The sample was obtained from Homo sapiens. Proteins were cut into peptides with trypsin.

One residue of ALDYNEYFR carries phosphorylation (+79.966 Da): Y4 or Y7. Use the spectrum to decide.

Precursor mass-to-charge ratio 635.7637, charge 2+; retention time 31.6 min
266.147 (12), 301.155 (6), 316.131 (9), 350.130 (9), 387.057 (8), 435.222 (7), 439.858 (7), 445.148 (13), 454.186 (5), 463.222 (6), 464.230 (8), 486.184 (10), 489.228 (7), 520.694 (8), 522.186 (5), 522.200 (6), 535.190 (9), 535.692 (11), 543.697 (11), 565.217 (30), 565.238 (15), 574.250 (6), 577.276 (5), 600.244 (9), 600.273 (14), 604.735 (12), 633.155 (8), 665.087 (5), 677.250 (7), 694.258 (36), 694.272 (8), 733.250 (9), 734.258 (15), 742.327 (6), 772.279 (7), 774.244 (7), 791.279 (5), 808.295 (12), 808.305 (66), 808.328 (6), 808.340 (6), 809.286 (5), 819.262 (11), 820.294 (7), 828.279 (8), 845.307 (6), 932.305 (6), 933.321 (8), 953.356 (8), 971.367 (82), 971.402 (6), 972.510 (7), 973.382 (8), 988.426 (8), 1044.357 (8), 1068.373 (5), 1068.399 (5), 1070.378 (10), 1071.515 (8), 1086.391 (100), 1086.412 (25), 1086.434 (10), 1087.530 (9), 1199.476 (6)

The ion evidence from y3 at 565.217, y4 at 694.258 and y5 at 808.305 matches a modified Y7 and not a modification on Y4. The location is Y7: ALDYNEY[+79.9663]FR.

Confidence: secure, 99%
Peak identities:
435.222,a4
463.222,b4
486.184,y6 2+
522.186,int(DYNE)
535.190,y7-NH3 2+
535.692,y7-NH3 2+ M+1
543.697,y7 2+
565.217,y3
600.244,y8 2+
694.258,y4
791.279,y5-NH3
808.305,y5
932.305,b7-NH3
953.356,y6-H2O
971.367,y6
1068.373,y7-H2O
1086.391,y7
1199.476,y8